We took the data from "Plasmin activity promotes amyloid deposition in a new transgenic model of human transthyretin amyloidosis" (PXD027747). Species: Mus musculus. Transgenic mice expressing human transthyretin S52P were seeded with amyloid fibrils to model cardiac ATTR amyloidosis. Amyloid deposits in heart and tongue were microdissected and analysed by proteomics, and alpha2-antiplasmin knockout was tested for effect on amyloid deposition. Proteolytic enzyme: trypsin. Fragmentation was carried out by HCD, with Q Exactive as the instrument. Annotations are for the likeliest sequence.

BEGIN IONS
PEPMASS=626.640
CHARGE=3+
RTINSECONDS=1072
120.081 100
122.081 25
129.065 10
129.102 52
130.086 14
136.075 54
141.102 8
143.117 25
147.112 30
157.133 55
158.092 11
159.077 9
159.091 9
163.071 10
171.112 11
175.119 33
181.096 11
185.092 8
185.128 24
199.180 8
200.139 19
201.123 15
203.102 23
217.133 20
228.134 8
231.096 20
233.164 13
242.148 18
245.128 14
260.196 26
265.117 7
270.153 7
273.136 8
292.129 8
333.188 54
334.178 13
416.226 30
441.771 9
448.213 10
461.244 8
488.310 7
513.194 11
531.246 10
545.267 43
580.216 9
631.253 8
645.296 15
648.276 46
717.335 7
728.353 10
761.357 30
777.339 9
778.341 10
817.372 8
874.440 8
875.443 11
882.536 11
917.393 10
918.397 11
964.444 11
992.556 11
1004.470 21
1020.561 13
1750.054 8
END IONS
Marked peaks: y1 at 175.119, y3 at 333.188, y4 at 448.213, y5 at 545.267, y5(2+) at 273.136, y6 at 648.276, y7 at 761.357, y8 at 874.440, b2 at 228.134, b6 at 728.353, b8 at 1004.470, y1-NH3 at 158.092, y6-NH3 at 631.253, y14-NH3(2+) at 817.372, a2 at 200.139, imm F at 120.081
Proposed sequence: NLKQEDFELLCPDGTR
Estimated confidence: confident
Chemical formula: C80H128N22O28S; Calculated mass: 1876.8989 Da; Share of listed intensity explained: 35%; Bond coverage: 9 of 15; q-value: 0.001; Neutral mass: 1876.898 Da; Residues the ladder does not order: N1-L2, K3-D6, F7-E8, G14-T15